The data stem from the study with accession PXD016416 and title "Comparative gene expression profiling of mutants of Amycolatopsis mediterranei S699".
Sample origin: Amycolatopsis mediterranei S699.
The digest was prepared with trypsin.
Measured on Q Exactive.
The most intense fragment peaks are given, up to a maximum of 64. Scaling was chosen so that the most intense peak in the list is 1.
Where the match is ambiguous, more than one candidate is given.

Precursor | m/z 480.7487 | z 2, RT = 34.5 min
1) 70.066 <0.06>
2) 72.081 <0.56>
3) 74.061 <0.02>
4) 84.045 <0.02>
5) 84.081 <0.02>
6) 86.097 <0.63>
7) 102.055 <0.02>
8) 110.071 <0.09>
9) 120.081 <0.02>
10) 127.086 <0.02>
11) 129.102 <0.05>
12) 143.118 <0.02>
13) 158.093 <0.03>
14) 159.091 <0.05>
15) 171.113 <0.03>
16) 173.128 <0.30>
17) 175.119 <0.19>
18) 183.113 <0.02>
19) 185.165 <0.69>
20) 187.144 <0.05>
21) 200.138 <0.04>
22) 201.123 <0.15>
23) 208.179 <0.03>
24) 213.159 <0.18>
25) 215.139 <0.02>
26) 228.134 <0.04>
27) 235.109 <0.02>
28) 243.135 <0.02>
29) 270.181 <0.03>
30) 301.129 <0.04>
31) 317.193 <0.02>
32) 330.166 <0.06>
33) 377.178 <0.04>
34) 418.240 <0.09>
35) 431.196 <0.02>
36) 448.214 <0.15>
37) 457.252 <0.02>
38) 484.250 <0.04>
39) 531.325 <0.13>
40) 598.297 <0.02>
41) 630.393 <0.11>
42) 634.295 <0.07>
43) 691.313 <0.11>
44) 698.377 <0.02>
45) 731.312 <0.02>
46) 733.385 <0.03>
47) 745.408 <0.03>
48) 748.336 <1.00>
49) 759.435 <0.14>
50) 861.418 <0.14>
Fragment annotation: [(72.08, "immonium V"), (86.10, "immonium L/I"), (143.12, "LG-CO internal"), (158.09, "y1-NH3"), (159.09, "immonium W"), (171.11, "LG internal"), (175.12, "y1"), (185.17, "a2"), (213.16, "b2"), (228.13, "LGG internal"), (270.18, "b3"), (301.13, "GGW internal"), (377.18, "y3"), (448.21, "y4"), (634.30, "y5"), (691.31, "y6"), (731.31, "y7-NH3"), (748.34, "y7"), (861.42, "y8")]
Proposed peptides:
* VLGGWASDR (secure)
Mods: none | Monoisotopic mass: 959.4825 Da | Error: +0.4 ppm | From protein: Peptidase M16 (RAM_05845, A0A9R0NSA7) | Organism: Amycolatopsis mediterranei | Order not shown by the fragments: S7-D8
Likely also present: SLEVITAAR/2 at m/z 480.28, with b2 201.12, y3 317.19, b3 330.17, y4 418.24, y5 531.33, y6 630.39, y7 759.44